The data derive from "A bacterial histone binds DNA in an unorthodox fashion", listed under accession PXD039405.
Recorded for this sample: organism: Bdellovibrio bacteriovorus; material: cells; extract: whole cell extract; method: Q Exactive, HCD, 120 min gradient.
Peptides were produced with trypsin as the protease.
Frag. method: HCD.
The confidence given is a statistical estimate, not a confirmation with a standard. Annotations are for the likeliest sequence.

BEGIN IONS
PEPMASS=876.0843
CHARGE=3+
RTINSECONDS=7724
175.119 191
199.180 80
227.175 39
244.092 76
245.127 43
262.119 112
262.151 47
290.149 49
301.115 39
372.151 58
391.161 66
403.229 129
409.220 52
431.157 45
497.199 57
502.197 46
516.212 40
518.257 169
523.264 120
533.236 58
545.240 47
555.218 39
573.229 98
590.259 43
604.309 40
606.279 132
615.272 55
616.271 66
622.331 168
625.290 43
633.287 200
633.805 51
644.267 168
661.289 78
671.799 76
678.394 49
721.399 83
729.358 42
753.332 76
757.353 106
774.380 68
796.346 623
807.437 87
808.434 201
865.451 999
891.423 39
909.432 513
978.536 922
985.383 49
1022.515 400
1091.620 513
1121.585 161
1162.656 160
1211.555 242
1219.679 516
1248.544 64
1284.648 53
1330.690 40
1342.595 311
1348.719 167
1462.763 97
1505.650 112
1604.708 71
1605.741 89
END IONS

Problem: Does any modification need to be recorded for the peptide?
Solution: No modification to report.

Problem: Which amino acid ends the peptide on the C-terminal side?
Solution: Arginine (R).

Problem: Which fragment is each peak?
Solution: y1 +R = 175.12, y2 +D = 290.15, y3 +L = 403.23, y4 +D = 518.26, y5 +D = 633.29, y6 +Y = 796.35, y7 +I = 909.43, y8 +I = 1022.52, y9 +V = 1121.59, y10 +Y = 1284.65, b2 +LL = 227.18, b6 = 678.39, b7 +E = 807.44, b11 = 1211.56, b11^2+ = 606.28, b12 +M = 1342.60, b12^2+ = 671.80, b13 +Y = 1505.65, b13^2+ = 753.33, y5-H2O = 615.27, y7-H2O = 891.42, y12-NH3^2+ = 757.35, a2 = 199.18

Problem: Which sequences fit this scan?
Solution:
1) LLSNHLESSDDMYVIIYDDLDR (99%)
Another precursor seems to contribute: AAFNEGAILGSVVNFSR/2 at m/z 876.46, with y2 = 262.15, y3 = 409.22, y4 = 523.26, b5 = 533.24, b6 = 590.26, y5 = 622.33, b7 = 661.29, y6 = 721.40, b8 = 774.38, y7 = 808.43, y8 = 865.45, y9 = 978.54, y10 = 1091.62, y11 = 1162.66, y12 = 1219.68, y13 = 1348.72, y14 = 1462.76